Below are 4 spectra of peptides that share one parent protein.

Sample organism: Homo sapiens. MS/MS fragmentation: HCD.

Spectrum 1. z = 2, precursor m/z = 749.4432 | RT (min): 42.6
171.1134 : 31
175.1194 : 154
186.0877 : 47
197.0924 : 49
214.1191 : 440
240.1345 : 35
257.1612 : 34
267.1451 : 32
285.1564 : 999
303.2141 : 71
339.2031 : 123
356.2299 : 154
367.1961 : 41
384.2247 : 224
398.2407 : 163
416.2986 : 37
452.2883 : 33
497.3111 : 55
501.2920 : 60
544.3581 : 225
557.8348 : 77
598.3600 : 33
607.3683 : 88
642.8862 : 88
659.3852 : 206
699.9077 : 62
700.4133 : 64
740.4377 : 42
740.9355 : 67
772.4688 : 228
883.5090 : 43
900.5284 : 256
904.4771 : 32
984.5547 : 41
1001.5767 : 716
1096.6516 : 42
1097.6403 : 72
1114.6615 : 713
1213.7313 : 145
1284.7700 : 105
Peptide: VNAVLTQIDQIKR
Estimated probability: 99%
Identified fragments:
- 285.16: b3
- 1001.58: y8
- 1114.66: y9
- 214.12: b2
- 900.53: y7
- 772.47: y6
- 544.36: y4
- 384.22: b4
- 659.39: y5
- 398.24: int NAVL
- 175.12: y1
- 356.23: a4
- 1213.73: y10
- 1284.77: y11
- 607.37: y10(2+)
- 642.89: y11(2+)
- 557.83: y9(2+)
- 1097.64: y9-NH3
- 303.21: y2
- 740.94: p-NH3(2+)
- 700.41: y12(2+) iso1
- 699.91: y12(2+)
- 501.29: y8(2+)
- 497.31: b5
- 197.09: b2-NH3
- 186.09: int NA
- 883.51: y7-NH3
- 740.44: p-H2O(2+)
- 1096.65: y9-H2O
- 367.20: b4-NH3
- 984.55: y8-NH3
- 416.30: y3
- 257.16: a3
- 598.36: b6
- 267.15: b3-H2O
- 171.11: int AV

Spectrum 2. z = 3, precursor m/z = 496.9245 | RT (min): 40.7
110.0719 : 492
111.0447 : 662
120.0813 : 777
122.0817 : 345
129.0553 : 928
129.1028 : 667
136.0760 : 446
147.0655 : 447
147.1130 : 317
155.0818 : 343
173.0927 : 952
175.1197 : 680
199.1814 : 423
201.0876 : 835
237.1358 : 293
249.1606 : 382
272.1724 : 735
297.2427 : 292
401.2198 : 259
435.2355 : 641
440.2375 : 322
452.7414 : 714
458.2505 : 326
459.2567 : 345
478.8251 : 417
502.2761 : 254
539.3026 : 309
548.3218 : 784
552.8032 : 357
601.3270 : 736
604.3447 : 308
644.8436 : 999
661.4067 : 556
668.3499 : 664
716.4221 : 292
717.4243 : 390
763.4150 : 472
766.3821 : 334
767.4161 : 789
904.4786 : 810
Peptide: AESPTVHVEVHQR
Estimated probability: 99%
Identified fragments:
- 644.84: y11(2+)
- 173.09: a2
- 201.09: b2
- 904.48: y7
- 767.42: y6
- 601.33: y10(2+)
- 452.74: y7(2+)
- 175.12: y1
- 668.35: y5
- 435.24: int PTVH
- 110.07: immonium H
- 552.80: y9(2+)
- 440.24: y3
- 539.30: y4
- 237.14: int VH
- 401.22: y10(3+)
- 502.28: y8(2+)

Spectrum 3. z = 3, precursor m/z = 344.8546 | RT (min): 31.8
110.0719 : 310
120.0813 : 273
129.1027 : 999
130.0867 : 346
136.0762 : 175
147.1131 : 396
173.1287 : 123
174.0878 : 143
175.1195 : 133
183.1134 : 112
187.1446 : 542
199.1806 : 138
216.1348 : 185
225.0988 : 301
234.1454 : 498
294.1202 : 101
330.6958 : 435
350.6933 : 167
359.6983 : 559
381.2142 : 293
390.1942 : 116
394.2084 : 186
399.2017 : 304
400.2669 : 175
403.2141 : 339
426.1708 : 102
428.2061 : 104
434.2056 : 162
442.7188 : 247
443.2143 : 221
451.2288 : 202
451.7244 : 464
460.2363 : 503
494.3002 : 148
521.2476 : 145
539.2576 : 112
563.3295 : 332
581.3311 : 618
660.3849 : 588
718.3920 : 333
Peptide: INSHSLFSK
Estimated probability: 99%
Identified fragments:
- 129.10: y1-H2O
- 581.33: y5
- 359.70: y6(2+)
- 460.24: y8(2+)
- 234.15: y2
- 451.72: y8-NH3(2+)
- 147.11: y1
- 130.09: y1-NH3
- 403.21: y7(2+)
- 718.39: y6
- 110.07: immonium H
- 225.10: int SH
- 381.21: y3
- 120.08: immonium F
- 451.23: y8-H2O(2+)
- 394.21: y7-H2O(2+)
- 216.13: y2-H2O
- 350.69: y6-H2O(2+)
- 494.30: y4
- 521.25: b5-H2O
- 539.26: b5
- 426.17: int NSHS

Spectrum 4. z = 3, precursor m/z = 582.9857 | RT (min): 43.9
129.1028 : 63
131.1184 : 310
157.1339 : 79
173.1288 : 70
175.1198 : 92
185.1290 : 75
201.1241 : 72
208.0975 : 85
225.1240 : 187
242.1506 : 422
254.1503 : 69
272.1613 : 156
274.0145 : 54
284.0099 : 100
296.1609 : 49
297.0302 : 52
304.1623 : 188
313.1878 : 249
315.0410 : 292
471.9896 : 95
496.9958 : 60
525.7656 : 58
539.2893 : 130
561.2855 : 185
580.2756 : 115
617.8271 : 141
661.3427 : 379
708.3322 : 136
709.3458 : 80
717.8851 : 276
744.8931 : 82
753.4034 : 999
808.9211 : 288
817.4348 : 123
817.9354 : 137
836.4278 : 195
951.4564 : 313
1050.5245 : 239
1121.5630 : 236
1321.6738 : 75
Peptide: LQALSLAVDKQFEER
Estimated probability: 99%
Identified fragments:
- 753.40: y13(2+)
- 242.15: b2
- 661.34: y11(2+)
- 951.46: y7
- 808.92: y14-NH3(2+)
- 717.89: y12(2+)
- 313.19: b3
- 1050.52: y8
- 1121.56: y9
- 836.43: y6
- 304.16: y2
- 225.12: b2-NH3
- 561.29: y9(2+)
- 272.16: int ALS
- 617.83: y10(2+)
- 817.94: y14(2+) iso1
- 708.33: y5
- 817.43: y14(2+)
- 580.28: y4
- 175.12: y1
- 744.89: y13-NH3(2+)
- 157.13: int AL-CO
- 185.13: int AL
- 1321.67: y11
- 201.12: int LS
- 173.13: int LS-CO
- 254.15: int ALS-H2O
- 525.77: y8(2+)
- 296.16: b3-NH3

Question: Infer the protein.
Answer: Pachytene checkpoint protein 2 homolog (TRIP13, Q15645).

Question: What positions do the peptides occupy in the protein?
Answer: AESPTVHVEVHQR (16-28), INSHSLFSK (212-220), VNAVLTQIDQIKR (277-289), LQALSLAVDKQFEER (411-425).

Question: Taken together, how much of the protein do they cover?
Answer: Coverage = 50/432 residues = 12%.